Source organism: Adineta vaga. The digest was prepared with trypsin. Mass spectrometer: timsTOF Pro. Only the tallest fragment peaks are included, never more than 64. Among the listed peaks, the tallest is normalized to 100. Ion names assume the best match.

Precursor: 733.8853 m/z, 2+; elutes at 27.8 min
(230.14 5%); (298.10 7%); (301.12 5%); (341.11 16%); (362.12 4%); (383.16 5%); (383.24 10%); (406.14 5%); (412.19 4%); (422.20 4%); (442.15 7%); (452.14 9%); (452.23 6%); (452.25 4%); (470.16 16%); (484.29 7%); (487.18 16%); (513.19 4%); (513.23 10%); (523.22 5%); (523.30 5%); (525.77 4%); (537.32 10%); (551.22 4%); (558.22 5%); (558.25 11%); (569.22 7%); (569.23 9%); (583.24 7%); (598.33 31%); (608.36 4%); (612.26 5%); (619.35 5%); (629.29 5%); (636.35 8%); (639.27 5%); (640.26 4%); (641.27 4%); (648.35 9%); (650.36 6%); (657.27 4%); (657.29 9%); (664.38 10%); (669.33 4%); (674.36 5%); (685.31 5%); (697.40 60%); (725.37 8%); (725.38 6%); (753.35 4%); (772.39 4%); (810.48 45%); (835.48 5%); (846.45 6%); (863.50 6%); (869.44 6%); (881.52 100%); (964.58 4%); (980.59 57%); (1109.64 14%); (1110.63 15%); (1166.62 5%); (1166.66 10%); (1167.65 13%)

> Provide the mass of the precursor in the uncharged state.
It is 1465.756 Da, since (m/z − 1.00728) × 2 gives that value.

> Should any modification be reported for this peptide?
No modification to report.

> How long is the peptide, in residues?
Number of residues: 14.

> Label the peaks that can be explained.
881.52: y8; 697.40: y6; 980.59: y9; 810.48: y7; 598.33: y5; 487.18: b5; 470.16: b5-NH3; 341.11: b4-NH3; 1110.63: y10 iso1; 1109.64: y10; 1167.65: y11 iso1; 383.24: y3; 1166.66: y11; 648.35: y12++; 657.29: b7; 725.37: p-NH3++; 484.29: y4; 569.22: b6-NH3; 869.44: b9; 863.50: y8-H2O; 452.23: internal-VNTH; 639.27: b7-H2O; 301.12: b3; 753.35: b8-NH3; 640.26: b7-NH3

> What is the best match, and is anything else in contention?
  GNEGEVALVNTHVK [99%]

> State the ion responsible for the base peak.
Ion: y8. m/z: 881.52. Corresponds to the last 8 residues (ALVNTHVK), charge 1+.

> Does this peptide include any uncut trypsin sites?
There are none.

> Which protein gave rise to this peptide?
DNA-binding protein SMUBP-2 (JYZ213_LOCUS295, A0A813MR94, Adineta steineri), residues 521 to 534 (other genes whose proteins hold it: 6).